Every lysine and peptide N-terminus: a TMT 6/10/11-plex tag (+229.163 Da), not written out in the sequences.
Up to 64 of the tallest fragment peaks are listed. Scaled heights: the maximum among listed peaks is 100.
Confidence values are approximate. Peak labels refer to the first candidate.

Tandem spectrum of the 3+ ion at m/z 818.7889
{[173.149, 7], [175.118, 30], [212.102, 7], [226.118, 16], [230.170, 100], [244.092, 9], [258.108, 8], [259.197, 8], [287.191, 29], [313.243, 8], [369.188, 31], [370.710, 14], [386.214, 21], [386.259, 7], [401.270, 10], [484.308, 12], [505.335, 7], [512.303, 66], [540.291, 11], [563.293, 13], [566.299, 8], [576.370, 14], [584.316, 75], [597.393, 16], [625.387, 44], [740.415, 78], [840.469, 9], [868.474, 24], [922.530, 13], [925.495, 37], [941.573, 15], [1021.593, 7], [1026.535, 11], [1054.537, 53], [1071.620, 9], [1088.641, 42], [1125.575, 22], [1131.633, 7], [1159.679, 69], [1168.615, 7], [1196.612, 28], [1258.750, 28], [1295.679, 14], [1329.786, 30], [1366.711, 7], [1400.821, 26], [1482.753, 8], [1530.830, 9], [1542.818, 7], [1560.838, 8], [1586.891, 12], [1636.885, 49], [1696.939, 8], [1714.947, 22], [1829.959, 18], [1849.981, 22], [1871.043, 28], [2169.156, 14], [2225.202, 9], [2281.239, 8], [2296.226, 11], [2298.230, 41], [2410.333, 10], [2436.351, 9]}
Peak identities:
| m/z | ion |
|---|---|
| 175.118 | y1 +R |
| 386.214 | y3 +PN |
| 584.316 | y5 +PT |
| 941.573 | y6 +K |
| 1088.641 | y7 +F |
| 1159.679 | y8 +A |
| 1258.750 | y9 +V |
| 1329.786 | y10 +A |
| 1400.821 | y11 +A |
| 1586.891 | y13 +GE |
| 1714.947 | y14 +Q |
| 1829.959 | y15 +D |
| 287.191 | b1 +G |
| 512.303 | b3 +PQ |
| 625.387 | b4 +L |
| 740.415 | b5 +D |
| 868.474 | b6 +Q |
| 925.495 | b7 +G |
| 1054.537 | b8 +E |
| 1125.575 | b9 +A |
| 1196.612 | b10 +A |
| 1295.679 | b11 +V |
| 1366.711 | b12 +A |
| 1871.043 | b14 +FK |
| 369.188 | y3-NH3 |
| 566.299 | y5-H2O |
| 1071.620 | y7-NH3 |
| 1696.939 | y14-H2O |
| 259.197 | a1 |
| 484.308 | a3 |
| 597.393 | a4 |
| 1168.615 | a10 |
| 212.102 | int(PN) |
| 226.118 | int(PQ) |
| 244.092 | int(DQ) |
| 258.108 | int(GEA) |
| 505.335 | int(FK) |
| 576.370 | int(AFK) |
| 230.170 | cleaved tag |
Leading candidate: GPQLDQGEAAVAFKPTPNR
Match confidence: secure
Not ruled out: none
Modified residues: only the fixed ones; Formula: C103[13C]8H178N28[15N]2O32; Monoisotopic mass: 2453.3433 Da; Precursor error: +0.7 ppm; Share of listed intensity explained: 77%; Precursor neutral mass: 2453.345 Da; Order not shown by the fragments: P2-Q3, P15-T16, P17-N18

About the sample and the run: Species: Canis lupus familiaris. Protease used: trypsin. Instrument for these spectra: Orbitrap Fusion Lumos.